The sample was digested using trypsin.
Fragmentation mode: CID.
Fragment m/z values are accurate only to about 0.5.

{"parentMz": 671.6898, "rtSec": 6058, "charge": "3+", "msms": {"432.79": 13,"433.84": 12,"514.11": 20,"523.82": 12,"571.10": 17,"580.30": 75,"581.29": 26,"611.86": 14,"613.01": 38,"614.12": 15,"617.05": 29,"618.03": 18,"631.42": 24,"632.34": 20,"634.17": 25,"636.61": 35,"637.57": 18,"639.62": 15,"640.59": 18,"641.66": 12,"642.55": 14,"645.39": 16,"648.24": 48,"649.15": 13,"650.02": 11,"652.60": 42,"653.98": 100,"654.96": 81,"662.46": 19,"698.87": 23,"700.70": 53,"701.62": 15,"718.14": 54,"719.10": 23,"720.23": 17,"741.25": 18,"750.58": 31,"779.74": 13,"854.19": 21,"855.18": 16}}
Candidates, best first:
1. GLDDIVQILNDVTGNLDAK (90%)
Monoisotopic mass: 2012.0426 Da
Explained intensity: 46%
Peak labels: y(11)²⁺ at 580.30, y(7) at 718.14, y(13)²⁺ at 700.70, b(12)²⁺ at 648.24, b(6) at 613.01, y(12)²⁺ at 636.61, y(14)²⁺ at 750.58, y(6) at 617.05, b(13)²⁺ at 698.87, y(7) 13C at 719.10, b(8) at 854.19, b(5) at 514.11, b(7) at 741.25, b(6) 13C at 614.12, y(10)²⁺ at 523.82